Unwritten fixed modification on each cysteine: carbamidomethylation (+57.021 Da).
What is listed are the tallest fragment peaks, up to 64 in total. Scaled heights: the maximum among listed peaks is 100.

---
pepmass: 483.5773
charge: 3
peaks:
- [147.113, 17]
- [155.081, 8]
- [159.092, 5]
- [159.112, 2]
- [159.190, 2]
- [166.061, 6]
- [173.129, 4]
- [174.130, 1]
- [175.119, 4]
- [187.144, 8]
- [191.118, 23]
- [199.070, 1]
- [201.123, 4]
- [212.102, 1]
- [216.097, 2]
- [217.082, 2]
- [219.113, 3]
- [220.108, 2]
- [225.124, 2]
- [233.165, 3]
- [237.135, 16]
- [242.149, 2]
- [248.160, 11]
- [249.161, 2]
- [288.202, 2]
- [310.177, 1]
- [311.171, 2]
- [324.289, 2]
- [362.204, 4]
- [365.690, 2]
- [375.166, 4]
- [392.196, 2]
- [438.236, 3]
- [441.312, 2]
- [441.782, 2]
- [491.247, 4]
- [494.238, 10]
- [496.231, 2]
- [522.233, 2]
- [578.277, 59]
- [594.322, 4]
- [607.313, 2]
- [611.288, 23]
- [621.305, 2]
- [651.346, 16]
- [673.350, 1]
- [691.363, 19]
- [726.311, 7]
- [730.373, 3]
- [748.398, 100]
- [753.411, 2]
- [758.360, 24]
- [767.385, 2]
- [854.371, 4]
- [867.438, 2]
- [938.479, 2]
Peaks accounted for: y1 +K at 147.113; y2 +T at 248.160; y3 +N at 362.204; y4 +E at 491.247; y5 +S at 578.277; y6 +L at 691.363; b2 +VH at 237.135; b6 at 611.288; b7 +F at 758.360; y6-18 at 673.350; internal-PGYG at 375.166; internal-PGYGF at 522.233
Possible peptides:
#1 VHPGYGFLSENTK - 99%
Modified residues: none | Chemical formula: C66H97N17O20 | Calculated mass: 1447.7096 Da | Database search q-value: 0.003 | Protein's organism: Caenorhabditis elegans | Measured neutral mass: 1447.710 Da | Cleavage: one end was not made by the enzyme | Order taken from the database: V1-H2, P3-G6

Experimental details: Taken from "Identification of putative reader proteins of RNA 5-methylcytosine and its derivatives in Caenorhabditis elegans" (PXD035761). Source species: Caenorhabditis elegans. The sample: material: whole worm lysate, RNA bait pulldown; time: gravid adult; medium: NGM plates with E. coli HB101. The peptides result from digestion with trypsin. Instrument used: Q Exactive. Fragments with a clear isotope pattern were recalculated as singly charged ions.